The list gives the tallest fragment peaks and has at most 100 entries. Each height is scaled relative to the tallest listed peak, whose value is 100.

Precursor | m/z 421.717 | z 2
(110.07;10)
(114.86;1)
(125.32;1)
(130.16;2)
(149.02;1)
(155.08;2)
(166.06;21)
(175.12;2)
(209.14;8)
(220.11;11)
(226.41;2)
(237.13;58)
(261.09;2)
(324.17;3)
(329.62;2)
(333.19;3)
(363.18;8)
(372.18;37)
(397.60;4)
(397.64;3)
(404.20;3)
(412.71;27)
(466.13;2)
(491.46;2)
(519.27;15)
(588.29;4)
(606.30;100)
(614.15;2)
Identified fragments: 175.12 = y1 +R, 333.19 = y3 +AS, 519.27 = y4 +W, 606.30 = y5 +S, 372.18 = y6(2+) +H, 237.13 = b2 +VH, 324.17 = b3 +S, 588.29 = y5-H2O, 363.18 = y6-H2O(2+), 209.14 = a2, 412.71 = precursor-H2O(2+), 110.07 = imm. H
Assignment: VHSWASR
Chance of being right: 0.99
Theoretical neutral mass: 841.4195 Da | Cleavages seen: 5 of 6 | Protein: CMT1A duplicated region transcript 15 protein (CDRT15, Q96T59) | Protein positions: 170-176 | Organism: Homo sapiens | Stretches of unproven order: A5-S6

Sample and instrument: Sample source (organism): Homo sapiens. The proteins had been digested by trypsin. Fragmentation: HCD.